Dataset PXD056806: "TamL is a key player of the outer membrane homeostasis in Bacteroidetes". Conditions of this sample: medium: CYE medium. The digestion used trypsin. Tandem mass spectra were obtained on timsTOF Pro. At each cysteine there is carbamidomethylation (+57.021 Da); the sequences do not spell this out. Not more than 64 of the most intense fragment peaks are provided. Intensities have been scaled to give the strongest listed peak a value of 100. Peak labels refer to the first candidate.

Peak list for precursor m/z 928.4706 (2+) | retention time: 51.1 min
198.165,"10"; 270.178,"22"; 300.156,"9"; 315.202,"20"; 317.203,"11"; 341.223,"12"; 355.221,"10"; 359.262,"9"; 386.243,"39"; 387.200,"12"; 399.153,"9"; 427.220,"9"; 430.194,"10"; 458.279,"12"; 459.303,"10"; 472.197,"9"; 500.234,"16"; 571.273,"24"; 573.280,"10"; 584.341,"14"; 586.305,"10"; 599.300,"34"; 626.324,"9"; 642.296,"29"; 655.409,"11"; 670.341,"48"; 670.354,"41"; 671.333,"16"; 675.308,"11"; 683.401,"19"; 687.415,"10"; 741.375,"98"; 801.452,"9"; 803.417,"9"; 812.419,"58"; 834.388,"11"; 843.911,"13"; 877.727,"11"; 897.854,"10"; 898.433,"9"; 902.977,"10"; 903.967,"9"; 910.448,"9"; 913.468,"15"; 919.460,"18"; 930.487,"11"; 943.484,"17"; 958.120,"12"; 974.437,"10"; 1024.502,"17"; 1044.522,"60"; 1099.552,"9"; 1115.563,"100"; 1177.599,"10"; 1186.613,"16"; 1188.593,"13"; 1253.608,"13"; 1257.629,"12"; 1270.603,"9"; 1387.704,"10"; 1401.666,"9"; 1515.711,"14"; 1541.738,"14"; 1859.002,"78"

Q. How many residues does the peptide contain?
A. A total of 19 residues.

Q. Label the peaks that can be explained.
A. 315.202 [y3 +PKA] | 386.243 [y4 +A] | 943.484 [y9] | 1044.522 [y10 +T] | 1115.563 [y11 +A] | 1186.613 [y12 +A] | 1257.629 [y13 +A] | 1515.711 [y15 +EE] | 270.178 [b3 +AVV] | 341.223 [b4 +A] | 599.300 [b6 +EE] | 670.341 [b7 +A] | 741.375 [b8 +A] | 812.419 [b9 +A] | 913.468 [b10 +T] | 1270.603 [b13 +EEV] | 1541.738 [b16 +EAA] | 1024.502 [b11-H2O] | 919.460 [parent-H2O(2+)] | 300.156 [internal VAE]

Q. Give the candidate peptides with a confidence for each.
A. AVVAEEAAATEEVEAAPKA
Confidence: 0.99
Other contenders: nothing close

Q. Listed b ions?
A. b3, b4, b6, b7, b8, b9, b10, b13 and b16.

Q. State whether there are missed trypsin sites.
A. The sequence shows 1: after K18.